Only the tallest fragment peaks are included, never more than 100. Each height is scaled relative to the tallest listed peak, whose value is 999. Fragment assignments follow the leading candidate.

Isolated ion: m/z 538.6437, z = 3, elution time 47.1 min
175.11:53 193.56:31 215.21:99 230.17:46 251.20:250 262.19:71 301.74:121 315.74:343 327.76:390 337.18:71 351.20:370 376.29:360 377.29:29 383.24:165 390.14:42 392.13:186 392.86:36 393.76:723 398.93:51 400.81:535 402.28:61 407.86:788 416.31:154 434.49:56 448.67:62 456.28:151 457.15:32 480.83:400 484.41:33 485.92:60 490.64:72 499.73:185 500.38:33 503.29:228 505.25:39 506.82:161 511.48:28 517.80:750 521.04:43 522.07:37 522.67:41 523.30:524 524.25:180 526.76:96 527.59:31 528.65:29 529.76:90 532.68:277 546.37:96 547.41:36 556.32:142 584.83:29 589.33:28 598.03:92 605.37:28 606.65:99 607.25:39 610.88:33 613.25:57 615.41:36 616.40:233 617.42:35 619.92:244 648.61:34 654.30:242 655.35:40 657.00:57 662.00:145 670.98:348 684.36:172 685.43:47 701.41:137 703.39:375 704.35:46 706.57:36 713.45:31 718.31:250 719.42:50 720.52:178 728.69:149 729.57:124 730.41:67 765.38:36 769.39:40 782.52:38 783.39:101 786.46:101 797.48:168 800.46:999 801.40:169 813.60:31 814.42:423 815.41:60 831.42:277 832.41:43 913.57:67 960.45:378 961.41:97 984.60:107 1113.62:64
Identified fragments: 800.46 y7; 407.86 b5++; 400.81 y7++; 814.42 b5; 703.39 y6; 351.20 b4++; 670.98 b10++; 315.74 b3++; 532.68 p-H2O+++; 251.20 b2++; 616.40 y5; 503.29 y4; 499.73 b7++; 720.52 b11++; 684.36 b4-NH3; 801.40 y7 13C; 797.48 b5-NH3; 456.28 b6++; 662.00 b10-H2O++; 556.32 b8++; 701.41 b4; 984.60 y9; 783.39 y7-NH3; 786.46 a5; 598.03 b9-H2O++; 913.57 y8; 1113.62 y10; 402.28 y3; 815.41 b5 13C; 175.11 y1; 704.35 y6 13C; 617.42 y5 13C
Sequence: (+229.16)-RDEALPSLTQVR, probability 0.99
Formula: C66[13C]4H121N20[15N]O22 | Monoisotopic mass: 1612.9100 Da | Share of listed intensity explained: 48% | Bond coverage: 10 of 11 | Observed mass: 1612.909 Da

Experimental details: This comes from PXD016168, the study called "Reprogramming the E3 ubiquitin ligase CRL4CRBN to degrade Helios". The origin of the sample is Homo sapiens. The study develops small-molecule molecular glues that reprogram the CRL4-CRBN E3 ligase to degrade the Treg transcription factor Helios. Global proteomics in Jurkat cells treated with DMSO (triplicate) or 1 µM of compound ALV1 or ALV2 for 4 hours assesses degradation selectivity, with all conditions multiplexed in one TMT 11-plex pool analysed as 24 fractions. Proteins were digested with trypsin. The measurements used Orbitrap Fusion Lumos as the mass spectrometer and CID for fragmentation. Fragment masses are of low resolution, good to about 0.5 m/z.